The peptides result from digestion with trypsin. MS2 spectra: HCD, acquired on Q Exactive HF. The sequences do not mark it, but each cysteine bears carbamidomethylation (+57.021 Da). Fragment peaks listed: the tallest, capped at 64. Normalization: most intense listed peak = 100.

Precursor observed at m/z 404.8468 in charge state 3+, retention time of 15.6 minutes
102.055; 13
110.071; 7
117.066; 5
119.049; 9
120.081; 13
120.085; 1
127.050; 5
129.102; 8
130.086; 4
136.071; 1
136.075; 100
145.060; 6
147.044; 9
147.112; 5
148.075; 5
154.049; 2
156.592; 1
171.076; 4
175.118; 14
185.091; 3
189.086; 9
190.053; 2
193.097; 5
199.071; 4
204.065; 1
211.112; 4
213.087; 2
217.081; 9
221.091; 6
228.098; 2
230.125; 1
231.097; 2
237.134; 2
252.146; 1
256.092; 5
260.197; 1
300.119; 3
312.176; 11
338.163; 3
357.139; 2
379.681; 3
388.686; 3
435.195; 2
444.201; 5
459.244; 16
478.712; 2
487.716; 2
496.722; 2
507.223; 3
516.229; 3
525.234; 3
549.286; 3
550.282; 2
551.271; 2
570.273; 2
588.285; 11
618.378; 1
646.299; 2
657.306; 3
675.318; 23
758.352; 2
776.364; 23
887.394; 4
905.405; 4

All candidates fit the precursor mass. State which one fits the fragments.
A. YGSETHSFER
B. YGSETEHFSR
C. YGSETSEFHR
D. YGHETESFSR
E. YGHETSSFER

(C)
Tally of matched b and y ions: 9 for A, 9 for B, 14 for C, 4 for D and 4 for E.

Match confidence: very strong
Peaks accounted for: Imm-Y = 136.075 | y6+ = 776.364 | y5+ = 675.318 | y3+ = 459.244 | y1+ = 175.118 | Imm-E = 102.055 | Imm-F = 120.081 | y4+ = 588.285 | y2+ = 312.176 | internal-TS = 189.086 | internal-SE = 217.081 | Imm-H = 110.071 | b2+ = 221.091 | internal-GS = 145.060 | y7-H2O++ = 444.201 | internal-GS-CO = 117.066 | internal-GS-H2O = 127.050 | a2+ = 193.097 | internal-SE-H2O = 199.071 | y7+ = 905.405 | internal-TS-H2O = 171.076 | y7-H2O+ = 887.394 | y9++ = 525.234 | y6-H2O++ = 379.681 | y5++ = 338.163 | y6++ = 388.686 | y9-H2O++ = 516.229 | y5-H2O+ = 657.306 | y8-H2O++ = 487.716 | internal-ET-H2O = 213.087 | y4-H2O+ = 570.273 | y6-H2O+ = 758.352 | internal-ET = 231.097 | y8++ = 496.722 | y2++ = 156.592 | y3++ = 230.125